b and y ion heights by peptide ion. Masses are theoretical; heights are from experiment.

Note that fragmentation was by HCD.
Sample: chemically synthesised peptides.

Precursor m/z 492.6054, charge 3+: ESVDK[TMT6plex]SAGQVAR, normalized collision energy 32
175.119 31 y1
217.082 8 b2
246.156 5 y2
345.224 10 y3
473.283 36 y4
523.319 39 y8++
530.305 100 y5
580.833 66 y9++
601.342 44 y6
630.367 31 y10++
673.883 12 y11++
688.374 68 y7

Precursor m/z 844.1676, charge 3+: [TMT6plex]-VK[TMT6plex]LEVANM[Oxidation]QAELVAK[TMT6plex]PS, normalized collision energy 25
203.103 21 y2
464.815 16 b4++
514.349 16 b5++
549.868 16 b6++
560.361 37 y3
606.889 26 b7++
631.398 100 y4
680.407 37 b8++
730.466 74 y5
744.436 68 b9++
779.955 90 b10++
901.018 84 b12++
950.553 58 b13++
972.593 32 y7
986.071 26 b14++
1027.692 5 b5
1043.630 21 y8
1098.729 11 b6
1164.700 5 b15++
1171.688 5 y9
1212.772 5 b7

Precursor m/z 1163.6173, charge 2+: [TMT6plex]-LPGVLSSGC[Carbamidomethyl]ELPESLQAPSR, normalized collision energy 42
175.119 25 y1
262.151 2 y2
343.254 100 b1
359.204 23 y3
430.241 19 y4
440.307 6 b2
497.328 25 b3
558.299 6 y5
596.397 19 b4
671.383 6 y6
709.481 8 b5
758.416 27 y7
796.513 4 b6
883.545 1 b7
984.511 26 y9
1097.595 13 y10
1226.638 3 y11
1229.640 4 b10
1342.724 2 b11
1386.668 2 y12
1443.690 4 y13
1530.722 2 y14
1617.754 6 y15
1730.838 2 y16
1983.980 2 y19

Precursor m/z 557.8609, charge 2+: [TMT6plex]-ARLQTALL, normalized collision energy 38
132.102 20 y1
245.186 25 y2
301.207 4 b1
349.729 6 b4++
400.253 32 b5++
407.761 3 y7++
435.772 100 b6++
457.308 7 b2
492.314 65 b7++
570.393 8 b3
799.499 8 b5
814.515 3 y7
870.536 20 b6
983.620 4 b7

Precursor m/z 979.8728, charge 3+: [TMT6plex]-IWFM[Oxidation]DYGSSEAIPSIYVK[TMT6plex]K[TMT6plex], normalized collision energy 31
343.254 13 b1
376.276 8 y1
416.805 1 y3++
498.336 7 y4++
529.334 8 b2
554.878 2 y5++
646.921 98 y7++
676.402 7 b3
703.463 10 y8++
733.534 10 y2
738.981 6 y9++
803.503 1 y10++
823.437 7 b4
832.602 7 y3
847.019 2 y11++
919.045 5 y13++
938.464 17 b5
995.665 17 y4
1000.577 12 y14++
1058.091 2 y15++
1101.528 10 b6
1108.749 4 y5
1131.608 2 y16++
1158.549 8 b7
1195.781 6 y6
1205.142 4 y17++
1245.581 8 b8
1281.671 2 b18++
1292.834 100 y7
1298.182 5 y18++
1332.613 2 b9
1405.918 4 y8
1461.656 4 b10
1476.955 2 y9
1532.693 16 b11
1645.777 11 b12

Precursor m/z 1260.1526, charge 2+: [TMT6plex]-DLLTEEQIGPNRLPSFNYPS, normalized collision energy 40
203.103 26 y2
345.197 100 b1
366.166 5 y3
458.281 57 b2
571.365 35 b3
672.413 13 b4
798.433 7 b12++
801.456 15 b5
811.362 2 y7
854.975 1 b13++
903.502 1 b14++
930.498 16 b6
947.018 2 b15++
1020.552 2 b16++
1058.557 15 b7
1077.573 9 b17++
1080.547 2 y9
1159.105 1 b18++
1171.641 6 b8
1228.662 3 b9
1291.643 3 y11
1348.664 7 y12
1461.749 2 y13
1589.807 2 y14
1718.850 2 y15
1847.892 1 y16
1948.940 1 y17

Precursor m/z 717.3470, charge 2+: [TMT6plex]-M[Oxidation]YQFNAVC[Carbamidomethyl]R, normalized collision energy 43
175.119 100 y1
335.150 28 y2
377.206 16 b1
434.218 13 y3
505.255 21 y4
540.269 10 b2
619.298 18 y5
668.328 16 b3
766.366 21 y6
815.396 3 b4
894.425 15 y7
929.439 6 b5
1057.488 31 y8

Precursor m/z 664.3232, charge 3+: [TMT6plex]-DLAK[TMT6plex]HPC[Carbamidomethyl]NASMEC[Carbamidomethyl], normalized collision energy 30
179.048 69 y1
308.091 12 y2
345.197 19 b1
439.132 4 y3
443.792 17 b4++
458.281 5 b2
512.321 100 b5++
529.318 4 b3
640.863 5 b7++
697.884 18 b8++
733.403 23 b9++
776.919 32 b10++
842.439 20 b11++
886.576 4 b4
906.961 29 b12++
968.327 8 y8
1023.635 9 b5

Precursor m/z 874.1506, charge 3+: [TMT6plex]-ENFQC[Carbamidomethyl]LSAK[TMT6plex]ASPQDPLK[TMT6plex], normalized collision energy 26
359.213 6 b1
376.276 10 y1
463.779 5 y6++
473.256 2 b2
586.413 100 y3
701.440 4 y4
721.443 3 y9++
748.383 2 b4
756.961 3 y10++
768.916 13 b9++
800.477 4 y11++
804.434 16 b10++
847.950 41 b11++
926.551 15 y6
937.034 2 y13++
1013.583 5 y7
1018.020 84 b14++
1021.497 2 b6
1084.620 3 y8
1123.088 2 b16++
1131.620 4 y16++